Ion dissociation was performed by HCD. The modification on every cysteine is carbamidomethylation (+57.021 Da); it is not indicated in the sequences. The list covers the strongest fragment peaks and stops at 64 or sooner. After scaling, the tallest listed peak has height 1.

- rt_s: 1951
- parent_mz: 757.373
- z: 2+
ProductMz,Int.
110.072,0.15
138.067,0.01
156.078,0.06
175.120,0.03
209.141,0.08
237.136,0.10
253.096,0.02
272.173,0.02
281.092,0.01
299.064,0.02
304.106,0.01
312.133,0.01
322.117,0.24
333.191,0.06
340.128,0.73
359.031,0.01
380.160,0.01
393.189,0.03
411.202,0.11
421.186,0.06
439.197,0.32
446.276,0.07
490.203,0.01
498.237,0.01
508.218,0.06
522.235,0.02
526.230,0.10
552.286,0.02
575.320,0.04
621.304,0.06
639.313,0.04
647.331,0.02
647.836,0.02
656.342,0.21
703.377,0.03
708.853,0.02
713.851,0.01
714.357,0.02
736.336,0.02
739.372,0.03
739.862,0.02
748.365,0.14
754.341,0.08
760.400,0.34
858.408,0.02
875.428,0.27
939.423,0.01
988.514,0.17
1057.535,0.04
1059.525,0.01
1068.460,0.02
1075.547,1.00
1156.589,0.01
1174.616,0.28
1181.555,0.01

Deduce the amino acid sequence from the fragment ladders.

The precursor is at m/z 757.373, its charge is 2+, and its neutral mass is 1512.731 Da.

Here is the y series, read from the C-terminus and starting from water plus a proton (19.018):
y1 175.120: +156.102 = R
y3 333.191: +158.071 = a gap that may be A + S, or G + T (this step gives no order)
y4 446.276: +113.085 = L/I
y5 575.320: +129.044 = E
y6 703.377: +128.057 = Q
y7 760.400: +57.023 = G
y8 875.428: +115.028 = D
y9 988.514: +113.086 = L/I
y10 1075.547: +87.033 = S
y11 1174.616: +99.069 = V
The whole peptide (MH+) lies 339.12 above the last y ion, matching a gap that this step does not resolve

The b ladder begins at 1.007 (a proton) and is read from the N-terminus:
b 340.128: +339.121 = a gap that this step does not resolve
b 439.197: +99.069 = V
b 526.230: +87.033 = S
b 639.313: +113.083 = L/I
b 754.341: +115.028 = D
b 939.423: +185.082 = a gap that may be A + N, or G + Q (this step gives no order)
b 1068.460: +129.037 = E
b 1181.555: +113.095 = L/I
Delta (MH+ - H2O - last b): 314.17 = a gap that may be K + W (this step gives no order)

The steps fix <339.121>VSLDGQEL<158.071>R, where a mass stands for residues that they leave open. L = Leu or Ile.

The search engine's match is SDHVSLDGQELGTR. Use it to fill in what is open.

SDH accounts for the 339.121 gap (calc. 339.118).
GT accounts for the 158.071 gap (calc. 158.069).
Whole peptide: calculated 1512.717 Da, measured 1512.731.

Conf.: confident, 99%
Labelled peaks: 1075.547 [y10]; 340.128 [b3]; 760.400 [y7]; 439.197 [b4]; 1174.616 [y11]; 875.428 [y8]; 322.117 [b3-H2O]; 656.342 [y12^2]; 988.514 [y9]; 110.072 [H immonium]; 748.365 [precursor-H2O^2]; 411.202 [a4]; 526.230 [b5]; 237.136 [internal-HV]; 209.141 [internal-HV-CO]; 754.341 [b7]; 446.276 [y4]; 508.218 [b5-H2O]; 621.304 [b6-H2O]; 333.191 [y3]; 421.186 [b4-H2O]; 639.313 [b6]; 1057.535 [y10-H2O]; 575.320 [y5]; 175.120 [y1]; 703.377 [y6]; 1068.460 [b10]; 714.357 [y13^2 isotope]; 253.096 [internal-DH]; 647.836 [y12-H2O^2 isotope]; 647.331 [y12-H2O^2]; 736.336 [b7-H2O]; 858.408 [y8-NH3]; 312.133 [a3]; 713.851 [y13^2]; 1181.555 [b11]; 939.423 [b9]; 498.237 [a5]